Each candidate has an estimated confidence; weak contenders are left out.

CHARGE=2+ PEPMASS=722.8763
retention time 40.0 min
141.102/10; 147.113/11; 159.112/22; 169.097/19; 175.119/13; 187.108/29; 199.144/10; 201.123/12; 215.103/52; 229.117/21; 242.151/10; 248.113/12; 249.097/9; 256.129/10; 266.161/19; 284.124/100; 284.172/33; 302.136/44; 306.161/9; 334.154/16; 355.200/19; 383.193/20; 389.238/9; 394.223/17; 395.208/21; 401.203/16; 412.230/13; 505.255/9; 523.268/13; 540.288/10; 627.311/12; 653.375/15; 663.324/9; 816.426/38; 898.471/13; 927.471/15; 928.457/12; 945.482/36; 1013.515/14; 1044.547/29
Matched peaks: y1 at 147.11, y2 at 284.17, y3 at 412.23, y4 at 540.29, y5 at 653.38, y7 at 945.48, y8 at 1044.55, b2 at 215.10, b3 at 302.14, b4 at 401.20, y2-H2O at 266.16, y3-H2O at 394.22, y3-NH3 at 395.21, y7-H2O at 927.47, y7-NH3 at 928.46, b3-H2O at 284.12, b4-H2O at 383.19, a2 at 187.11, int VV at 199.14, int VE-CO at 201.12, int VE at 229.12, int LQ at 242.15
Sequence: VDSVVEYLQQHK - 99%
Modified residues: none
Precursor error: +1.6 ppm
Matched intensity: 68%
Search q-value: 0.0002
From protein: Heat shock protein 60 (MMYC01_201385, A0A175WCI9)
Taxon: Madurella mycetomatis
Precursor neutral mass: 1443.738 Da

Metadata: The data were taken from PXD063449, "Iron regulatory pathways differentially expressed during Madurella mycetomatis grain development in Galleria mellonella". The biological material was derived from Madurella mycetomatis. Experimental condition: strain: MM55; material: mycelia; treatment: iron limitation; time: 7 days; medium: iron-deplete yeast nitrogen base with glucose and glutamine, pH 6.5; extract: SDS lysate, FASP tryptic digest. The peptides come from proteins digested with trypsin. MS2 spectra: HCD, acquired on Q Exactive.